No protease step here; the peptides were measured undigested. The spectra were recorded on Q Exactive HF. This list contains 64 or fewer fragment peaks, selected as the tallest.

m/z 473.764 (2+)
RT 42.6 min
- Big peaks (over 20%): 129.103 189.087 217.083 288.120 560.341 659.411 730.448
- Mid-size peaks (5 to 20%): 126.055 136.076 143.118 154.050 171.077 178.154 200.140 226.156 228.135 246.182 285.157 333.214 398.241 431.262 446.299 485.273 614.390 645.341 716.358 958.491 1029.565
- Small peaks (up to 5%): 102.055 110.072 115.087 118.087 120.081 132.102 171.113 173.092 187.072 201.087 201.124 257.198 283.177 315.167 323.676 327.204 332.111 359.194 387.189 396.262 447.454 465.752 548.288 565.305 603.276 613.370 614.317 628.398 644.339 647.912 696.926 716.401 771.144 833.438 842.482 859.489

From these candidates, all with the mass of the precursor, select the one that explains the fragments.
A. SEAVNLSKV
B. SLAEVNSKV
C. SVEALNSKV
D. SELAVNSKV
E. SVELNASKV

Candidate A: SEAVNLSKV.

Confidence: 99%
Fragment assignments: y1 at 118.087; y2 at 246.182; y3 at 333.214; y4 at 446.299; y5 at 560.341; y6 at 659.411; y7 at 730.448; y8 at 859.489; b2 at 217.083; b3 at 288.120; b4 at 387.189; b6 at 614.317; a2 at 189.087; a4 at 359.194; AV-CO internal at 143.118; AV internal at 171.113; EA-CO internal at 173.092; NL-CO internal at 200.140; EA internal at 201.087; LS internal at 201.124; NL internal at 228.135; AVN internal at 285.157; NLS internal at 315.167; VNL internal at 327.204; AVNL internal at 398.241; imm E at 102.055